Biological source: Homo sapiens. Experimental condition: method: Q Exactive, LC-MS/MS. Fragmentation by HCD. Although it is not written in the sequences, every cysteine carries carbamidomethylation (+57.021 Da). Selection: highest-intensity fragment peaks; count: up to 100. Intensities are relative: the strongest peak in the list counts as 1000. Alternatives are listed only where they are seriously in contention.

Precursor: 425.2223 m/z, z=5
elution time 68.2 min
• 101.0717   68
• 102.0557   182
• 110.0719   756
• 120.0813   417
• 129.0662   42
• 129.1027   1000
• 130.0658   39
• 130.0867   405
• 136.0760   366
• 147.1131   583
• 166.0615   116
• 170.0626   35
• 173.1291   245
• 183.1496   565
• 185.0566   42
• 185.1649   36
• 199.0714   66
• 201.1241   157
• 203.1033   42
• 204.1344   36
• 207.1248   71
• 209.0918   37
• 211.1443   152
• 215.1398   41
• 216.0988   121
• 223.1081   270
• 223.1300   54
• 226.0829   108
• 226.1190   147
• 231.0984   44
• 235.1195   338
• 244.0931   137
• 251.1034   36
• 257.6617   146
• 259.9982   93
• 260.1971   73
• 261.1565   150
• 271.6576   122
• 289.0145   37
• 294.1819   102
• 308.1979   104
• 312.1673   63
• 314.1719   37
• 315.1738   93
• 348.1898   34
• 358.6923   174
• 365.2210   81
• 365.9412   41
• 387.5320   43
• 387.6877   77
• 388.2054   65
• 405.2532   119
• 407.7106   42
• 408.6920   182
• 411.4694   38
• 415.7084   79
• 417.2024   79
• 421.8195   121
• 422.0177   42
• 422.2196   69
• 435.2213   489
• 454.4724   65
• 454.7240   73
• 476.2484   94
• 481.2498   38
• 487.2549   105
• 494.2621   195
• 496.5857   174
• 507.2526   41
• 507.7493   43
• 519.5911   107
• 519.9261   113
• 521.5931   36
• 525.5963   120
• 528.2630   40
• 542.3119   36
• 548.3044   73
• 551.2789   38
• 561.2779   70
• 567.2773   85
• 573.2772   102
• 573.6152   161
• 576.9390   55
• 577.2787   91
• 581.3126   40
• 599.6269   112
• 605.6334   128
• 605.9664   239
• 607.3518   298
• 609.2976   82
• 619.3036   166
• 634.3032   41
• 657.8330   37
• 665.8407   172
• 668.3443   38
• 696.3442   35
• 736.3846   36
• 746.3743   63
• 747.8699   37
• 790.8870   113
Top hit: PPIPHSYSSDRIHSLSSNK
Assignment confidence: 99%
PTMs: none; Formula: C92H144N28O30; Calculated mass: 2121.0603 Da; Error: +7.0 ppm; Backbone bonds with an ion: 12 of 18; Taxon: Homo sapiens; Observed mass: 2121.075 Da; Order taken from the database: P1-I3, S8-R11, I12-H13
Explained peaks: y1 (147.1131); y2 (261.1565); y3 (348.1898); y4 (435.2213); y5 (548.3044); y12²⁺ (665.8407); y14²⁺ (790.8870); y15³⁺ (573.2772); y16³⁺ (605.6334); b3 (308.1979); b4 (405.2532); b5 (542.3119); b5²⁺ (271.6576); b6²⁺ (315.1738); b11²⁺ (619.3036); b13³⁺ (496.5857); b14³⁺ (525.5963); y1-H2O (129.1027); y1-NH3 (130.0867); precursor-NH3⁵⁺ (421.8195); H immonium (110.0719); Y immonium (136.0760); precursor-NH3⁵⁺+i (422.0177); precursor-NH3⁵⁺+2i (422.2196); y15³⁺+i (573.6152); y16³⁺+i (605.9664)